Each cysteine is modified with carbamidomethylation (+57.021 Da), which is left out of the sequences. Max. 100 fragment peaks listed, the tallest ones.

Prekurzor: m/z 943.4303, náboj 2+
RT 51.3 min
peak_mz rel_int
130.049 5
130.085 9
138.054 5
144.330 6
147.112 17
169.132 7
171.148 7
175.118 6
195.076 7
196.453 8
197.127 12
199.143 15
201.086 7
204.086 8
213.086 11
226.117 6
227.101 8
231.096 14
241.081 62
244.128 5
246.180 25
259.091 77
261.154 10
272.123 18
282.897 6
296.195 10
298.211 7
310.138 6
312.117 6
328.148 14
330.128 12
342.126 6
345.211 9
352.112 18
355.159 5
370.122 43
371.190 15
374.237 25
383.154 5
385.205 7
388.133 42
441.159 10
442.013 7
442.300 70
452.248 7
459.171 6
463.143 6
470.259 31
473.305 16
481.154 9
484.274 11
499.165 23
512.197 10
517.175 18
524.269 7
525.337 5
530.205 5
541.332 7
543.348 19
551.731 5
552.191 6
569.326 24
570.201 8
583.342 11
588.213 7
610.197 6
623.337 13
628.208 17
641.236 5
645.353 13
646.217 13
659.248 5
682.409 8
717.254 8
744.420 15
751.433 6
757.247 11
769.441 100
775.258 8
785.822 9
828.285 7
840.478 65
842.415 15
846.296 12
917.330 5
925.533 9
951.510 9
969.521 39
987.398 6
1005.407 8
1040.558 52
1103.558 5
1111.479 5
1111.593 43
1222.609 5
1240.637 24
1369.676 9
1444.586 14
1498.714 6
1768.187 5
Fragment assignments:
130.085  y1-NH3+
147.112  y1+
169.132  internal-PV-CO
171.148  internal-VV-CO
197.127  internal-PV
199.143  internal-VV
201.086  internal-EA
227.101  internal-PE
231.096  a2+
241.081  b2-H2O+
246.180  y2+
259.091  b2+
272.123  internal-EAA
296.195  internal-PVV
310.138  internal-PET-H2O
312.117  internal-EEA-H2O
328.148  internal-PET
330.128  internal-EEA
370.122  b3-H2O+
388.133  b3+
442.300  y4+
459.171  internal-EEEA
499.165  b4-H2O+
517.175  b4+
524.269  internal-PETPV
525.337  y5-H2O+
543.348  y5+
623.337  internal-PETPVV
628.208  b5-H2O+
646.217  b5+
751.433  y7-H2O+
757.247  b6-H2O+
769.441  y7+
775.258  b6+
828.285  b7-H2O+
840.478  y8+
846.296  b7+
917.330  b8+
951.510  y9-H2O+
969.521  y9+
1040.558  y10+
1111.593  y11+
1240.637  y12+
1369.676  y13+
1498.714  y14+
Shortlist:
#1 EEEEEEAAEAPETPVVK (99%)
Mods: none; Elemental formula: C79H124N18O35; Calculated monoisotopic mass: 1884.8476 Da; Precursor error: -0.8 ppm; Explained intensity: 67%; Backbone bonds with an ion: 13 of 16; Measured neutral mass: 1884.846 Da

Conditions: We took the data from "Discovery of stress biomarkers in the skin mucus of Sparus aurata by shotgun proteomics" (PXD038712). Sample origin: Sparus aurata. Conditions of this sample: material: skin mucus; treatment: hypoxia. The protease here was trypsin. Analysis was carried out on Q Exactive.